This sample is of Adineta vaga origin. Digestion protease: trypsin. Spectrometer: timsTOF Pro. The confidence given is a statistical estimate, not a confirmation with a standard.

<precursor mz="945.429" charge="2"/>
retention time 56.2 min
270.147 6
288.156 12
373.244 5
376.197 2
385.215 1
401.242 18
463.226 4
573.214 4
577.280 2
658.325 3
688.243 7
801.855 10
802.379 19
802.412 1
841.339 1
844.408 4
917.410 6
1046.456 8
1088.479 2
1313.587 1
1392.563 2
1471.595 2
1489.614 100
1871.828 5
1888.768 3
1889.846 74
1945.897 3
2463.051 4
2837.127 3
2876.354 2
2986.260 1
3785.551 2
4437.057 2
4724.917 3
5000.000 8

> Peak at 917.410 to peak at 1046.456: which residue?
The spacing of 129.046 matches glutamate (E), whose residue mass is 129.043.

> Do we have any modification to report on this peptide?
Yes. Reportable: carbamidomethylation on C6.

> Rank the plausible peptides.
SSILPC(cam)WEDPQNSSGGR (near certain)

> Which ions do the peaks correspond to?
b3-18	270.147
b3	288.156
a4	373.244
y4	376.197
b4	401.242
y5	463.226
internal-PC(cam)WE	573.214
y6	577.280
b6	658.325
internal-PC(cam)WED	688.243
y14^2+	801.855
y8	802.379
b7	844.408
y9	917.410
y10	1046.456
b9	1088.479
b11	1313.587
y12	1392.563
y13-18	1471.595
y13	1489.614
parent	1889.846

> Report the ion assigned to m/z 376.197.
The peak at m/z 376.197 is y4: the last 4 residues (SGGR), charge 1+.